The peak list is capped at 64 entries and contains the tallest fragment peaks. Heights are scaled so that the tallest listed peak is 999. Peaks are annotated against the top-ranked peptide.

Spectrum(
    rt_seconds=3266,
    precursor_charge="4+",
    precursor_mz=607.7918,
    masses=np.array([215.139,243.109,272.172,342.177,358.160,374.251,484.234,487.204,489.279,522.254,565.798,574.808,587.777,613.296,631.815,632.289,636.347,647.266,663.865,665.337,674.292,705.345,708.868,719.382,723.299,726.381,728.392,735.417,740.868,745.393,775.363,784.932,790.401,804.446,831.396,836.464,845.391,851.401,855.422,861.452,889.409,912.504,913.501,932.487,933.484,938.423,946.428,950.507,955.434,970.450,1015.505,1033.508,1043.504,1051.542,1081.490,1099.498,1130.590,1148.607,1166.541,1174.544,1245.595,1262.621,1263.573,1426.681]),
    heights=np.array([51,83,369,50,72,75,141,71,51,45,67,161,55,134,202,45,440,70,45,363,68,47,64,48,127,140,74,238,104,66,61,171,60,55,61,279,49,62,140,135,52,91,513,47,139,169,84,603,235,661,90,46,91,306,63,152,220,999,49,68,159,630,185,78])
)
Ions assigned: 358.160 -> y_3+, 631.815 -> b_10++, 632.289 -> y_11++, 647.266 -> int(PQEEY), 723.299 -> y_6+, 726.381 -> b_6-H2O+, 851.401 -> y_7+, 855.422 -> b_7-H2O+, 938.423 -> y_8+, 946.428 -> y_16-H2O++, 955.434 -> y_16++, 970.450 -> b_16-NH3++, 1033.508 -> y_9-H2O+, 1166.541 -> y_10+, 1245.595 -> b_10-NH3+, 1262.621 -> b_10+, 1263.573 -> y_11+, 1426.681 -> y_12+
Suggested sequence: LNYKPQEEYPDLSKHNNHMA - 60%; alternatively other - 40%
Observed mass: 2427.138 Da

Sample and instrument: The specimen is from Mus musculus. Sample details: strain: CBB6F1; material: mandible (dentary); genotype: wild type; treatment: post-mortem at 21 °C; time: 24 h post-mortem. The peptides result from digestion with trypsin. Data acquired on Q Exactive.